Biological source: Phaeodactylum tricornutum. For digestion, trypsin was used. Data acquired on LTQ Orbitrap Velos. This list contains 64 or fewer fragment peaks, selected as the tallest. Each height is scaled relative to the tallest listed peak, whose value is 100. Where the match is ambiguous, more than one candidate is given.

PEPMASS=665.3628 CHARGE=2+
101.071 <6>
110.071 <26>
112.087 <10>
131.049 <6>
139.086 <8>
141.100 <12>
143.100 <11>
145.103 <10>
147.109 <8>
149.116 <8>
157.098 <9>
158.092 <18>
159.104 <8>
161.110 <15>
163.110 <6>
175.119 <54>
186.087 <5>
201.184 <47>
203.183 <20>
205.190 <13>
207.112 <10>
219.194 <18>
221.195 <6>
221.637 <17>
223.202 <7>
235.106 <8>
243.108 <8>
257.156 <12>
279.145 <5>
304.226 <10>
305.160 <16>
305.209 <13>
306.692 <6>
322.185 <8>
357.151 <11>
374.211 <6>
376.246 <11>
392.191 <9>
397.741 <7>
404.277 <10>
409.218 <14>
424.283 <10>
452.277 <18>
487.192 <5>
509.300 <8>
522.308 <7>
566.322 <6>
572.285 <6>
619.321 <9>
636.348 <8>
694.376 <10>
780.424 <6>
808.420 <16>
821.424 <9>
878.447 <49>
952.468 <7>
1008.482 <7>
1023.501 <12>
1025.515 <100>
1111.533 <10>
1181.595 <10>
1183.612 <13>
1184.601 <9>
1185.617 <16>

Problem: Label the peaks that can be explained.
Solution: {"y1 +R": 175.119, "y2 +F": 322.185, "y3 +S": 409.218, "y4 +L": 522.308, "y5 +N": 636.348, "y7 +GQ": 821.424, "y8 +G": 878.447, "b1 +(+304.21)-F": 452.277, "b2 +G": 509.300, "b3 +G": 566.322, "b4 +Q": 694.376, "b5 +N": 808.420, "y1-NH3": 158.092, "y2-NH3": 305.160, "y3-NH3": 392.191, "y5-NH3": 619.321, "a1": 424.283, "a5": 780.424, "GGQ internal": 243.108, "GGQN internal": 357.151, "immonium Q": 101.071, "immonium R-NH3": 112.087, "tag ion": 305.209}

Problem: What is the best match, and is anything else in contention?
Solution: (+304.21)-FGGQNLSFR
Assignment confidence: confident
Not ruled out: none found

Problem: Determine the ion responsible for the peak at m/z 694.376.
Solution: m/z 694.376 = b4; the first 4 residues (FGGQ), charge 1+.